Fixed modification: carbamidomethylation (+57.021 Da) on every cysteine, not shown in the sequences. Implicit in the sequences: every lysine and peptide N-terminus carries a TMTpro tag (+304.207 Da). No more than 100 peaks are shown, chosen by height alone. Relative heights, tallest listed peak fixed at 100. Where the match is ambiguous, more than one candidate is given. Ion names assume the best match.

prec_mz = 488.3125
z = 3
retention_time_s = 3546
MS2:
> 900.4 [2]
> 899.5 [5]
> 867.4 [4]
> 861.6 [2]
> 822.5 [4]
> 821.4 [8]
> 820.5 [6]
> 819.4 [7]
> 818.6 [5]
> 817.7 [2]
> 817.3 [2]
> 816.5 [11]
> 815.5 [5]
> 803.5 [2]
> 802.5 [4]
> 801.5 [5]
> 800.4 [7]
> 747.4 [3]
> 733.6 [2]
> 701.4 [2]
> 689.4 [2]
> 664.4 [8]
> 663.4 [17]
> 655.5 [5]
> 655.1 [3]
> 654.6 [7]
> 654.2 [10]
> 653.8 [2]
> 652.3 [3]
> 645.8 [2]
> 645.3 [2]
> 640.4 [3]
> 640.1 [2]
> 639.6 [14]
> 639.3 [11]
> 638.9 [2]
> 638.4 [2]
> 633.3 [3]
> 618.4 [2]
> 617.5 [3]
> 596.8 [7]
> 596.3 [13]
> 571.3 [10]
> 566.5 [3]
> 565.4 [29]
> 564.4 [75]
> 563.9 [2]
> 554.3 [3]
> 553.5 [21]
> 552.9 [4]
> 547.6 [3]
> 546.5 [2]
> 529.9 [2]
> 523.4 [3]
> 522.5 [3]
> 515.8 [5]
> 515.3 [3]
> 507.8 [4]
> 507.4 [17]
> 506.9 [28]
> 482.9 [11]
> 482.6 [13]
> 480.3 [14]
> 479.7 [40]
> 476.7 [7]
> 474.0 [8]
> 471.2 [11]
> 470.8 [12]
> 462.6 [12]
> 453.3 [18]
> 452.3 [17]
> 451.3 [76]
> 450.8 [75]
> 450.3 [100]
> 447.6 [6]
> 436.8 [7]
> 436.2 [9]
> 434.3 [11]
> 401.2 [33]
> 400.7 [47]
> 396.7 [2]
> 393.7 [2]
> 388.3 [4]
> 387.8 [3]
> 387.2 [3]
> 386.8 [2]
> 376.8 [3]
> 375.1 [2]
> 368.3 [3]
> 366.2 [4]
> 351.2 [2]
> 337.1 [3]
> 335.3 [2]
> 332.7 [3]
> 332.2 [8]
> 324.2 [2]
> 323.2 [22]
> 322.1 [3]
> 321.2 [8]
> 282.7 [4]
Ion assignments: y2 564.4 | y3 663.4 | y3++ 332.2 | b4 701.4 | b5 800.4 | b5++ 400.7 | b6 899.5 | b6++ 450.3 | b7++ 506.9 | y1-NH3 434.3 | p-H2O+++ 482.6 | y2 iso1 565.4 | y3 iso1 664.4 | b6 iso1 900.4
First choice: QPGNVVIK
Reliability: near certain, 99%
Modifications: only the fixed ones
Chemical formula: C54[13C]14H117N13[15N]4O17
Monoisotopic mass: 1461.9164 Da
Precursor mass error: -0.5 ppm
Matched intensity: 34%
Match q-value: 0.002
Order taken from the database: Q1-N4

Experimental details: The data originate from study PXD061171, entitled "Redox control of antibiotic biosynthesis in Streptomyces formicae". The analysed material came from Streptomyces formicae. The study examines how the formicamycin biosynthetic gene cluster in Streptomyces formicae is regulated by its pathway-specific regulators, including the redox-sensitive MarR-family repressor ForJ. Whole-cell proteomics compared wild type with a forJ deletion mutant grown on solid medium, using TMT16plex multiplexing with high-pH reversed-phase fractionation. The sample: material: whole-cell biomass; medium: SFM agar; time: 5 days growth. The proteins were cleaved with trypsin. Note that the data were acquired on Orbitrap Eclipse with CID fragmentation. MS2 resolution: low (0.5 m/z tolerance).